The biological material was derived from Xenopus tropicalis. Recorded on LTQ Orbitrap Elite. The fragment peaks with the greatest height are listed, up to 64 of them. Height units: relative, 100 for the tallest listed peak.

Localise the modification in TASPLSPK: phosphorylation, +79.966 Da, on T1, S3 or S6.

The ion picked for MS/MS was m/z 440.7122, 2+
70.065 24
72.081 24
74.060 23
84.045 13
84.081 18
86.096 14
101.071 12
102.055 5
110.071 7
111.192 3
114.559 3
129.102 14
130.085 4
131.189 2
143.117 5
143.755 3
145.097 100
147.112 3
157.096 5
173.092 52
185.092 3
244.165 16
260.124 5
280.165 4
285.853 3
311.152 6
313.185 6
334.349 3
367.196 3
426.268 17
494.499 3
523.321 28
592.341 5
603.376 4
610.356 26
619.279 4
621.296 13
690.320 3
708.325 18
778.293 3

ion(s): b3 at 260.124, y5²⁺ at 311.152 and y5 at 621.296 | fits: S6 | does not fit: S3. Looking at b2 at 173.092, y5 at 621.296 and y6 at 708.325, the match is with S6, not with T1. Site = S6; peptide = TASPLS(ph)PK.

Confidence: almost certain
Peaks accounted for: 70.07: imm. P, 74.06: a1, 84.08: imm. K-NH3, 86.10: imm. L/I, 129.10: y1-H2O, 130.09: y1-NH3, 145.10: a2, 147.11: y1, 157.10: internal-SP-CO, 173.09: b2, 185.09: internal-SP, 244.17: y2, 260.12: b3, 311.15: y5²⁺, 313.19: y3-H3PO4, 426.27: y4-H3PO4, 523.32: y5-H3PO4, 610.36: y6-H3PO4, 621.30: y5, 690.32: y6-H2O, 708.33: y6